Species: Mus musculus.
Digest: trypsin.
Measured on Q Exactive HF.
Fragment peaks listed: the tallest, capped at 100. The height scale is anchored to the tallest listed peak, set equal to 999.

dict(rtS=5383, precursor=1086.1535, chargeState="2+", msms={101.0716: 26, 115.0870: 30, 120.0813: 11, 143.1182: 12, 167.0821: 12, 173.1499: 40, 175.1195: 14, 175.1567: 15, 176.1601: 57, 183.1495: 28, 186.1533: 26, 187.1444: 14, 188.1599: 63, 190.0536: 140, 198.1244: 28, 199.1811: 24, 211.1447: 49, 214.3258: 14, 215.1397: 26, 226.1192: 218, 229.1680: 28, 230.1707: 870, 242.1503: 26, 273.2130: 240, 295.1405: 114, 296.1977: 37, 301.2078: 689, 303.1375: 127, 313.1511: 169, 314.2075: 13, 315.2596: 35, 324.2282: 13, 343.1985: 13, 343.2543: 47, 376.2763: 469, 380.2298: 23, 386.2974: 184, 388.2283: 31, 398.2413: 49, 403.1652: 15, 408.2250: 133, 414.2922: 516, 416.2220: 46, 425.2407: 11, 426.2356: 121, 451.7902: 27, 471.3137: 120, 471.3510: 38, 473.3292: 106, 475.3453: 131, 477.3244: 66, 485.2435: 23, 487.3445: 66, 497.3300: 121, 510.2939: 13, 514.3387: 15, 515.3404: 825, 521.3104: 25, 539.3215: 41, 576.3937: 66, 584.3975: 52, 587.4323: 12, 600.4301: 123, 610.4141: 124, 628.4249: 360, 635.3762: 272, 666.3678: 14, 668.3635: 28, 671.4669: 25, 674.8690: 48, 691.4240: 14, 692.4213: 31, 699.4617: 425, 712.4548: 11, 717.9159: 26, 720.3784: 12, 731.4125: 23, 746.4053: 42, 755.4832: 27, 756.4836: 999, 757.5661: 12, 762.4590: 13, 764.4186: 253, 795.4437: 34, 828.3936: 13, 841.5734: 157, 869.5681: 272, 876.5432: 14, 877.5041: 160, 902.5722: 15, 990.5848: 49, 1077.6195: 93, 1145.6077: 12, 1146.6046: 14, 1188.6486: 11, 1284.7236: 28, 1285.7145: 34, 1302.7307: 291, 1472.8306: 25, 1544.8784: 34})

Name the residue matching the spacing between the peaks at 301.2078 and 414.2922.
Measured gap 113.0844 versus residue mass 113.0841: a match to leucine or isoleucine (L/I).

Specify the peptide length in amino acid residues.
It contains 16 residues.

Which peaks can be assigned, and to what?
y1 +K[TMT6plex] 376.2763; y2 +V 475.3453; y3 +C[Carbamidomethyl] 635.3762; y4 +E 764.4186; y5 +I 877.5041; y6 +I 990.5848; y7 +S 1077.6195; y9 +PQ 1302.7307; y11 +GI 1472.8306; b1 +[TMT6plex]-A 301.2078; b2 +I 414.2922; b3 +T 515.3404; b4 +I 628.4249; b5 +A 699.4617; b6 +G 756.4836; b7 +I 869.5681; y4-H2O 746.4053; y8-NH3 1188.6486; y9-H2O 1284.7236; y9-NH3 1285.7145; b3-H2O 497.3300; b4-H2O 610.4141; a1 273.2130; a2 386.2974; a3 487.3445; a4 600.4301; a5 671.4669; a7 841.5734; internal-IP-CO 183.1495; internal-IT-CO 187.1444; internal-PQ-CO 198.1244; internal-IP 211.1447; internal-IT 215.1397; internal-PQ 226.1192; internal-IAG 242.1503; internal-PQS-H2O 295.1405; internal-SII-H2O 296.1977; internal-PQS 313.1511; internal-SII 314.2075; internal-TIAG 343.1985; internal-IEC[Carbamidomethyl] 403.1652; internal-IPQS 426.2356; internal-PQSII 539.3215; internal-PQSIIE 668.3635; immonium Q 101.0716; whole tag 230.1707

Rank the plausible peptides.
[TMT6plex]-AITIAGIPQSIIEC[Carbamidomethyl]VK[TMT6plex], probability 99%

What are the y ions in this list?
y1, y2, y3, y4, y5, y6, y7, y9 and y11.

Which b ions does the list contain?
b1, b2, b3, b4, b5, b6 and b7.

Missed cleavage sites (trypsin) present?
No.